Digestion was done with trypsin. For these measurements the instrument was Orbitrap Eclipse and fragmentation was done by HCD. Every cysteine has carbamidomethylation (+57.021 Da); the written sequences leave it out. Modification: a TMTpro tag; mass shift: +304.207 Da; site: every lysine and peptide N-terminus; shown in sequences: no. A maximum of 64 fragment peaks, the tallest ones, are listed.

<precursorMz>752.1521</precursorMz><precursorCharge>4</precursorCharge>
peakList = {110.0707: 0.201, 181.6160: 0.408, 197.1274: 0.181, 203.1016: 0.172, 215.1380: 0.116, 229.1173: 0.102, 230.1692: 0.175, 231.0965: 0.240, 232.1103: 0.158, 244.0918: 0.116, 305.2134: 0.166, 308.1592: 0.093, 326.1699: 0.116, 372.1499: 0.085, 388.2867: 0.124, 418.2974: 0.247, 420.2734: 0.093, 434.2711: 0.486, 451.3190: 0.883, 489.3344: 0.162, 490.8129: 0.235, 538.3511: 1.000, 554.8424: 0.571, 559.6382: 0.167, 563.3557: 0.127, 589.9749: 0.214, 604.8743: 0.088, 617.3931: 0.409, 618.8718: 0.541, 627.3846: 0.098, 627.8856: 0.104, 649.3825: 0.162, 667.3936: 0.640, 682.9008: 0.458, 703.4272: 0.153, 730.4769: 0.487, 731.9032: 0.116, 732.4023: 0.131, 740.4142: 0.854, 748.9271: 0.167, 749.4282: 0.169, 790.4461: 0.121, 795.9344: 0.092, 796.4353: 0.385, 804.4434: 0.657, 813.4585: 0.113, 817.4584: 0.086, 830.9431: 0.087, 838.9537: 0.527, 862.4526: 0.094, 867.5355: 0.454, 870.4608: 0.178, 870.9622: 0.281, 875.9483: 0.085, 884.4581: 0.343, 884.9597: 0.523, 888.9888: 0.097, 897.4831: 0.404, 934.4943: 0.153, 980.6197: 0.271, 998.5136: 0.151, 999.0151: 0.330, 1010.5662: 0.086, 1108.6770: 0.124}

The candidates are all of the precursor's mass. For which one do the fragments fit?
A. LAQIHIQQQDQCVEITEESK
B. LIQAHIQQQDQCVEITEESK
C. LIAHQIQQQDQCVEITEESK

A (LAQIHIQQQDQCVEITEESK). Matched b and y ions per candidate: 22 for A, 20 for B and 19 for C.

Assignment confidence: 99%
Fragment annotation:
* 451.32 = y1
* 538.35 = y2
* 667.39 = y3
* 796.44 = y4
* 897.48 = y5
* 1010.57 = y6
* 418.30 = b1
* 489.33 = b2
* 617.39 = b3
* 730.48 = b4
* 867.54 = b5
* 434.27 = b5 2+
* 980.62 = b6
* 490.81 = b6 2+
* 1108.68 = b7
* 554.84 = b7 2+
* 618.87 = b8 2+
* 682.90 = b9 2+
* 740.41 = b10 2+
* 804.44 = b11 2+
* 884.46 = b12 2+
* 998.51 = b14 2+
* 649.38 = y3-H2O
* 731.90 = b10-NH3 2+
* 795.93 = b11-NH3 2+
* 875.95 = b12-NH3 2+
* 197.13 = internal IT-H2O
* 203.10 = internal TE-CO
* 215.14 = internal IT
* 229.12 = internal VE
* 231.10 = internal TE
* 244.09 = internal QD
* 372.15 = internal QQD
* 110.07 = H immonium
* 305.21 = whole tag
* 732.40 = b10-NH3 2+ isotope
* 884.96 = b12 2+ isotope
* 999.02 = b14 2+ isotope